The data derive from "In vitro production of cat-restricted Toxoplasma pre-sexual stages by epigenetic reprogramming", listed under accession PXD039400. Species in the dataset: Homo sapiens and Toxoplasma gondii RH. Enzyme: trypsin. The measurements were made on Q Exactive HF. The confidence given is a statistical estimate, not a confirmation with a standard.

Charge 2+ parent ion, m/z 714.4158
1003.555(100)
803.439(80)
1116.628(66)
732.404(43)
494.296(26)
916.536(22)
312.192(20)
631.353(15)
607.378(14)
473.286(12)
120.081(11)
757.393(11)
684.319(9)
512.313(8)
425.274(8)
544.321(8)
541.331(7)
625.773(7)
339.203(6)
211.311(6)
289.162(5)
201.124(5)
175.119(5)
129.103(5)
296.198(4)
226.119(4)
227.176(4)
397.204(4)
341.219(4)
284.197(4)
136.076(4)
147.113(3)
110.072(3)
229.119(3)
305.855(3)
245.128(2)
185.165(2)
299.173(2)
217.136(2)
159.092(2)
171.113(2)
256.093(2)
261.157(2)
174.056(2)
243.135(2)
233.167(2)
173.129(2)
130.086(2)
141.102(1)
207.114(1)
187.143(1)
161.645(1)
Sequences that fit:
- (fo)-AVILSLATSAAIGGR, moderate, 75%
Marked peaks: [(175.119, "y1"), (289.162, "y3"), (473.286, "y5"), (544.321, "y6"), (631.353, "y7"), (732.404, "y8"), (803.439, "y9"), (916.536, "y10"), (1003.555, "y11"), (1116.628, "y12"), (312.192, "b3"), (425.274, "b4"), (512.313, "b5"), (494.296, "b5-H2O"), (607.378, "b6-H2O"), (171.113, "a2"), (284.197, "a3"), (173.129, "LS-CO internal"), (201.124, "LS internal"), (227.176, "IL internal"), (299.173, "AIGG internal")]